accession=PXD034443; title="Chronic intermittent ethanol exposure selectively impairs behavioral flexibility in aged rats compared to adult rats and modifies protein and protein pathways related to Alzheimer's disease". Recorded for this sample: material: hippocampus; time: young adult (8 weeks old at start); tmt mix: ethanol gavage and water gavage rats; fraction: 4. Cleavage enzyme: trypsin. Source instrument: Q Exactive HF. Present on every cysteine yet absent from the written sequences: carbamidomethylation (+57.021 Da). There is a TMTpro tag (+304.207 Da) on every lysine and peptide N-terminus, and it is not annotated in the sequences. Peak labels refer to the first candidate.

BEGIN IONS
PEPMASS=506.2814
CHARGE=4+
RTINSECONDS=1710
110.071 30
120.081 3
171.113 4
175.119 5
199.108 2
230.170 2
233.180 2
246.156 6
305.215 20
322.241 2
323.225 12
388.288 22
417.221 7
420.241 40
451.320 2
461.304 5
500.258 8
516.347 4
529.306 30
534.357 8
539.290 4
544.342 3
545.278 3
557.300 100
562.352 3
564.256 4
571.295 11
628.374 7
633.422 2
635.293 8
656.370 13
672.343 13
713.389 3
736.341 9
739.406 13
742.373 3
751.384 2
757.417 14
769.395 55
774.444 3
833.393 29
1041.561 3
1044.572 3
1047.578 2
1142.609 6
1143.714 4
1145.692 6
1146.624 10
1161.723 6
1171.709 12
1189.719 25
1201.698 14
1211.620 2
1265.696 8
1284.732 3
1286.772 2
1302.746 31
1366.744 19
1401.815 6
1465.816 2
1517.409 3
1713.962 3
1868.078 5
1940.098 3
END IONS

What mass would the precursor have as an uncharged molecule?
2021.096 Da, i.e. (m/z − 1.00728) × 4.

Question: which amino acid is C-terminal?
That is arginine (R).

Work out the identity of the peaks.
175.119: y1, 417.221: y4, 564.256: y5, 635.293: y6, 736.341: y7, 833.393: y8, 1265.696: y9, 1366.744: y10, 1465.816: y11, 420.241: b1, 557.300: b2, 656.370: b3, 757.417: b4, 1189.719: b5, 1286.772: b6, 500.258: y5-CH4SO, 571.295: y6-CH4SO, 672.343: y7-CH4SO, 769.395: y8-CH4SO, 1201.698: y9-CH4SO, 1302.746: y10-CH4SO, 1401.815: y11-CH4SO, 539.290: b2-H2O, 739.406: b4-H2O, 1171.709: b5-H2O, 529.306: a2, 628.374: a3, 1161.723: a5, 171.113: PT-CO internal, 199.108: PT internal, 516.347: TK-H2O internal, 534.357: TK internal, 633.422: VTK internal, 110.071: imm. H, 305.215: cleaved tag

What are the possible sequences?
DHVTKPTAM[Oxidation]GQGR, near certain, 99%